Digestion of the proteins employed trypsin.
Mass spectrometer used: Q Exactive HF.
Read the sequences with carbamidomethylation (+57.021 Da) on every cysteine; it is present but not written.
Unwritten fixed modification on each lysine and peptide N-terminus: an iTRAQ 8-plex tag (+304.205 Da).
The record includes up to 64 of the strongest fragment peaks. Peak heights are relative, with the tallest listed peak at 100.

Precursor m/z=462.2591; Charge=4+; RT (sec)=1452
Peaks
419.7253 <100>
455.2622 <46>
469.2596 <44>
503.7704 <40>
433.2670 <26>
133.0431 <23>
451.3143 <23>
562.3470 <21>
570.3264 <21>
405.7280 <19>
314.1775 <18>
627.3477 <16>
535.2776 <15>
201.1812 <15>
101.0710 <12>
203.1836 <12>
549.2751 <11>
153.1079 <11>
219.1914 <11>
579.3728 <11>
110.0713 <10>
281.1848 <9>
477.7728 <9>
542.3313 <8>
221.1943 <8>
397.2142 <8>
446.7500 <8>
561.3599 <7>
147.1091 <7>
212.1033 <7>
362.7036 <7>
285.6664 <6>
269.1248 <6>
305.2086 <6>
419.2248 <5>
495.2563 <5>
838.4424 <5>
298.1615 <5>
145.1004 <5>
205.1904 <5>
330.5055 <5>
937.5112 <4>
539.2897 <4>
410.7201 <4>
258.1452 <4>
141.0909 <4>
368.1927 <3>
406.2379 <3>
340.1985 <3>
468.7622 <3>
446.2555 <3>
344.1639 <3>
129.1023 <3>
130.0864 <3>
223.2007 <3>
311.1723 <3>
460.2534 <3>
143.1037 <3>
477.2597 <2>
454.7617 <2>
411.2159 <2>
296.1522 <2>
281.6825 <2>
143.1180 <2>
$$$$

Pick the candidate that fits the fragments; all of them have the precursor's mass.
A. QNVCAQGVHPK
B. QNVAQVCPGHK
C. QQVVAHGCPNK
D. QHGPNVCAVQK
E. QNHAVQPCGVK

(D)

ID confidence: high, 99%
Ions assigned: 451.31 [y1+ +K], 579.37 [y2+ +Q], 455.26 [y5++ +CAV], 433.27 [b1+ +Q], 570.33 [b2+ +H], 285.67 [b2++], 627.35 [b3+ +G], 314.18 [b3++], 362.70 [b4++ +P], 838.44 [b5+ +N], 419.73 [b5++], 937.51 [b6+ +V], 469.26 [b6++], 549.28 [b7++ +C], 561.36 [y2-H2O+], 562.35 [y2-NH3+], 410.72 [b5-H2O++], 411.22 [b5-NH3++], 460.25 [b6-H2O++], 542.33 [a2+], 212.10 [int. PN], 269.12 [int. GPN], 311.17 [int. PNV], 368.19 [int. GPNV], 101.07 [imm Q], 110.07 [imm H], 133.04 [imm C(cam)], 305.21 [intact tag]